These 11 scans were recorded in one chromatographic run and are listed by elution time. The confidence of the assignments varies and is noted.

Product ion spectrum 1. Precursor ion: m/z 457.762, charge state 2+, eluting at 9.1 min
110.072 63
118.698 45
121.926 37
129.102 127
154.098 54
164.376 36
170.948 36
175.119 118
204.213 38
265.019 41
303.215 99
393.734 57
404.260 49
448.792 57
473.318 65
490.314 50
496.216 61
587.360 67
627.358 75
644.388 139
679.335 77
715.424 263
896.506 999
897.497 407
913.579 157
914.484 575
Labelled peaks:
mz,ion
175.12,y(1)+ +R
303.22,y(2)+ +K
473.32,y(4)+ +AV
587.36,y(5)+ +N
644.39,y(6)+ +G
715.42,y(7)+ +A
393.73,y(8)++ +A
627.36,y(6)-NH3+
496.22,b(6)-NH3+
Top hit: QAAGNAVKR (99%)
Calculated mass: 913.5094 Da
Intensity explained: 25%
Order not fixed by the main ion series: A6-V7

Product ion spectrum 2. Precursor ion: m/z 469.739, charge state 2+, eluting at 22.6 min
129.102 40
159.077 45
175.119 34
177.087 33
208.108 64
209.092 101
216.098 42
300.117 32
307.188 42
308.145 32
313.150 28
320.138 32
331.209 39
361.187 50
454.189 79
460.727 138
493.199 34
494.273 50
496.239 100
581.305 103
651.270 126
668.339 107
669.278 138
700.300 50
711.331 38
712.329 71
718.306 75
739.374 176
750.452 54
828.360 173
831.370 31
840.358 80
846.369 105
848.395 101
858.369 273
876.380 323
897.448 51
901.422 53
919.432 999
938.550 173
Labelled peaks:
mz,ion
175.12,y(1)+ +R
331.21,y(3)+ +GV
494.27,y(4)+ +Y
581.31,y(5)+ +S
668.34,y(6)+ +S
739.37,y(7)+ +A
361.19,y(7)-H2O++
Top hit: QAASSYGVR (99%)
Calculated mass: 937.4617 Da
Intensity explained: 13%
Order not fixed by the main ion series: Q1-A2, G7-V8

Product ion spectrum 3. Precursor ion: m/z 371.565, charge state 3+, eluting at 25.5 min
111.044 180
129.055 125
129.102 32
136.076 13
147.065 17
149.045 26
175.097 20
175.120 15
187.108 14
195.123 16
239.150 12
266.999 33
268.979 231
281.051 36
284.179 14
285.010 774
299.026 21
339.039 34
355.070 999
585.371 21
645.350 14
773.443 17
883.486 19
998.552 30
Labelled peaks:
mz,ion
175.12,y(1)+ +R
585.37,y(5)+
284.18,y(5)-H2O++
187.11,a(2)+
Top hit: DVKGKPLISR (60%)

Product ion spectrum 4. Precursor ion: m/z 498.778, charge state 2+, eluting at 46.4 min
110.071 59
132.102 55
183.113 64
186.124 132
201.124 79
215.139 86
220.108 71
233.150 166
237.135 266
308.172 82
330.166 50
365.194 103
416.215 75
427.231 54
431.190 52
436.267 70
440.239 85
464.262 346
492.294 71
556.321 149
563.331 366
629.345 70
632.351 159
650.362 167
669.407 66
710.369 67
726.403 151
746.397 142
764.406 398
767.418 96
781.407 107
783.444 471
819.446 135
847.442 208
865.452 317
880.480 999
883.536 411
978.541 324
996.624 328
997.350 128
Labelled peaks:
mz,ion
132.10,y(1)+ +L
233.15,y(2)+ +T
237.14,b(2)+ +VH
308.17,b(3)+ +A
365.19,b(4)+ +G
464.26,b(5)+ +V
563.33,b(6)+ +V
650.36,b(7)+ +S
764.41,b(8)+ +N
865.45,b(9)+ +T
215.14,y(2)-H2O+
330.17,y(3)-NH3+
416.22,y(4)-H2O+
440.24,y(9)-H2O++
746.40,b(8)-H2O+
847.44,b(9)-H2O+
436.27,a(5)+
110.07,immonium H
Top hit: VHAGVVSNTL (99%)
Calculated mass: 995.5400 Da
Intensity explained: 42%
Order not fixed by the main ion series: V1-H2

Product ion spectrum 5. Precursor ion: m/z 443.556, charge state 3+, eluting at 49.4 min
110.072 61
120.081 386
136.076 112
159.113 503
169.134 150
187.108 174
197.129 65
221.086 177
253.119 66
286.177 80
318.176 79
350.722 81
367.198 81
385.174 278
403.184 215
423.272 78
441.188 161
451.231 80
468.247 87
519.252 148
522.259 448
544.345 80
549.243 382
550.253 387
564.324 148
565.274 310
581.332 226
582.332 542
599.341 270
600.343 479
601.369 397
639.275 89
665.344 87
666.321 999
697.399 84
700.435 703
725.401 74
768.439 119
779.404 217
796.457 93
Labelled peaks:
mz,ion
451.23,y(3)+ +ERF
565.27,y(4)+ +N
666.32,y(5)+ +T
779.40,y(6)+ +I
403.18,b(3)+ +HHQ
550.25,b(4)+ +F
519.25,y(8)-NH3++
385.17,b(3)-H2O+
522.26,a(4)+
110.07,immonium H
120.08,immonium F
Top hit: HHQFITNERF (99%)
Calculated mass: 1327.6422 Da
Intensity explained: 38%
Order not fixed by the main ion series: H1-Q3, E8-F10

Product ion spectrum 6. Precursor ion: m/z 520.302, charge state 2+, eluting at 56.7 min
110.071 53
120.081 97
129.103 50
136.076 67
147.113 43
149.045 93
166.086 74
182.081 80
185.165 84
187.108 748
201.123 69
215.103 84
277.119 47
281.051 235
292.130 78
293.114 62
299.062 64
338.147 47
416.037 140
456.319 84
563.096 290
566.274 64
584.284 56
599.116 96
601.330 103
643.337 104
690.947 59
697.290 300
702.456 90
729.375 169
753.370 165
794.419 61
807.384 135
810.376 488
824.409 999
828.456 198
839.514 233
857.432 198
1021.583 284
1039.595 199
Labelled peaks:
mz,ion
147.11,y(1)+ +K
456.32,y(4)+ +PLV
702.46,y(6)+ +FV
839.51,y(7)+ +H
338.15,b(3)+ +EAH
584.28,b(5)+ +FV
794.42,b(7)+ +PL
129.10,y(1)-H2O+
566.27,b(5)-H2O+
1039.60,p+
110.07,immonium H
120.08,immonium F
Top hit: EAHFVPLVK (90%)
Calculated mass: 1038.5862 Da
Intensity explained: 16%
Order not fixed by the main ion series: E1-A2, F4-V5, P6-L7
Another precursor seems to contribute: DVAGRVMQY (2+), giving y(1)+ 182.08, b(2)+ 215.10, b(7)+ 729.38, y(6)+ 753.37, y(7)+ 824.41, b(8)+ 857.43

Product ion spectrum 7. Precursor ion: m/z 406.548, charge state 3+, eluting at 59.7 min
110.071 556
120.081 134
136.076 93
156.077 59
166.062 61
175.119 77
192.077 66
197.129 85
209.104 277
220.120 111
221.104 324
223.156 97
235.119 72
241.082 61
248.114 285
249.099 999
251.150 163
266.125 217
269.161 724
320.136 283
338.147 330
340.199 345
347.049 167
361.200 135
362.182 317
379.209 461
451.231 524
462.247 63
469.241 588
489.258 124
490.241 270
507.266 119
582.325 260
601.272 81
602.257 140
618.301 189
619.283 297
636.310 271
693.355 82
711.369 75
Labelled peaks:
mz,ion
269.16,y(2)+ +HL
340.20,y(3)+ +A
469.24,y(4)+ +E
582.33,y(5)+ +L
711.37,y(6)+ +E
266.13,b(2)+ +QH
379.21,b(3)+ +I
507.27,b(4)+ +Q
636.31,b(5)+ +E
251.15,y(2)-H2O+
451.23,y(4)-H2O+
693.36,y(6)-H2O+
248.11,b(2)-H2O+
249.10,b(2)-NH3+
361.20,b(3)-H2O+
362.18,b(3)-NH3+
489.26,b(4)-H2O+
490.24,b(4)-NH3+
618.30,b(5)-H2O+
619.28,b(5)-NH3+
209.10,internal-AH
320.14,internal-EAH-H2O
338.15,internal-EAH
110.07,immonium H
Top hit: QHIQELEAHL (99%)
Calculated mass: 1216.6200 Da
Intensity explained: 82%
Order not fixed by the main ion series: Q1-H2, H9-L10

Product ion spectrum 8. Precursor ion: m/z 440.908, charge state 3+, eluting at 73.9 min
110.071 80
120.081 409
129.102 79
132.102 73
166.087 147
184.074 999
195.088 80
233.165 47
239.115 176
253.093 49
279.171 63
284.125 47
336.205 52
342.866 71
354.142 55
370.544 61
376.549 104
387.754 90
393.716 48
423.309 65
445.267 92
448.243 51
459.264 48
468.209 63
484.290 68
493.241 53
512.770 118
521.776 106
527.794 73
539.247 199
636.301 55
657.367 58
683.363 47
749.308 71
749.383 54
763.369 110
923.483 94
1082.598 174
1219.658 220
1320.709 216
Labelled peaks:
mz,ion
166.09,y(1)+ +F
279.17,y(2)+ +L
484.29,y(8)++
1082.60,y(9)+ +D
1219.66,y(10)+ +H
239.12,b(2)+ +TH
354.14,b(3)+ +D
448.24,b(8)++
521.78,b(9)++ +F
512.77,b(9)-H2O++
1320.71,p+
110.07,immonium H
120.08,immonium F
Top hit: THDSRAVKFLF (99%)
Calculated mass: 1319.6986 Da
Intensity explained: 40%
Order not fixed by the main ion series: S4-K8

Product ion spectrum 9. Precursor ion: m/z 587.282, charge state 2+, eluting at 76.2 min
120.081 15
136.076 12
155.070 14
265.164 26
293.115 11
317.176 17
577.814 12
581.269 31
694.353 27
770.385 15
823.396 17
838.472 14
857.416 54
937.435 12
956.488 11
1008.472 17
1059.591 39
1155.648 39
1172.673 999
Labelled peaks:
mz,ion
581.27,b(6)+
694.35,b(7)+ +L
823.40,b(8)+ +E
937.44,b(9)+ +N
1008.47,b(10)+ +A
120.08,immonium F
Top hit: AHASDVLENAF (90%)
Calculated mass: 1172.5462 Da
Intensity explained: 9%
Order not fixed by the main ion series: A1-V6

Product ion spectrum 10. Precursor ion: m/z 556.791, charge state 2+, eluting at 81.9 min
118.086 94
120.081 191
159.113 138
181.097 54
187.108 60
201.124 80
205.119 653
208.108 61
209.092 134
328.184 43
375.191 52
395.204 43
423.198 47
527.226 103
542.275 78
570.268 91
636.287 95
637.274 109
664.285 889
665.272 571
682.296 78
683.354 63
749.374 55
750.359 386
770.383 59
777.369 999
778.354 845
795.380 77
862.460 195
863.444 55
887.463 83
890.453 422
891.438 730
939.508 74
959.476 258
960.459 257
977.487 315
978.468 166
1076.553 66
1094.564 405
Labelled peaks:
mz,ion
118.09,y(1)+ +V
205.12,y(2)+ +S
887.46,y(8)+
682.30,b(6)+
795.38,b(7)+ +I
187.11,y(2)-H2O+
208.11,b(2)-H2O+
209.09,b(2)-NH3+
527.23,b(5)-H2O+
664.29,b(6)-H2O+
665.27,b(6)-NH3+
777.37,b(7)-H2O+
778.35,b(7)-NH3+
890.45,b(8)-H2O+
891.44,b(8)-NH3+
977.49,b(9)-H2O+
978.47,b(9)-NH3+
201.12,internal-IS
423.20,internal-GDHI
120.08,immonium F
Top hit: QPFGDHIISV (99%)
Calculated mass: 1111.5662 Da
Intensity explained: 72%
Order not fixed by the main ion series: Q1-P2, F3-H6

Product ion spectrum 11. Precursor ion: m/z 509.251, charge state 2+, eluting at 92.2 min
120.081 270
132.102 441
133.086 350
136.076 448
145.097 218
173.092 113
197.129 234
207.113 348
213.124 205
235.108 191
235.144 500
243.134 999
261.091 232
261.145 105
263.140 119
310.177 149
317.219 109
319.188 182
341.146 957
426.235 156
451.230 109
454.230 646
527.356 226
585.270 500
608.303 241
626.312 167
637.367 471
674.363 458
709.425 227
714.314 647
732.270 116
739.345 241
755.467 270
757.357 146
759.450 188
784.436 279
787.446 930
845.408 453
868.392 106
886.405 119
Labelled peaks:
mz,ion
132.10,y(1)+ +L
261.15,y(2)+ +E
845.41,y(8)+
173.09,b(2)+ +AT
626.31,b(7)+
757.36,b(8)+ +M
886.41,b(9)+ +E
243.13,y(2)-H2O+
608.30,b(7)-H2O+
739.35,b(8)-H2O+
868.39,b(9)-H2O+
145.10,a(2)+
341.15,internal-PAGD
454.23,internal-PAGDI
585.27,internal-PAGDIM
Top hit: ATPAGDIMEL (90%)
Calculated mass: 1016.4848 Da
Intensity explained: 42%
Order not fixed by the main ion series: A1-T2, P3-I7

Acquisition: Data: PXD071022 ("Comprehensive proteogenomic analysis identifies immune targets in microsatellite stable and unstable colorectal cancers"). Derived from Homo sapiens. Experimental condition: material: primary tumor tissue (colon); clinical group: colorectal adenocarcinoma; extract: HLA class I peptides (W6/32 immunoprecipitation). The peptides under study were measured in the absence of a protease digestion step. Mass spectrometer used: Orbitrap Ascend.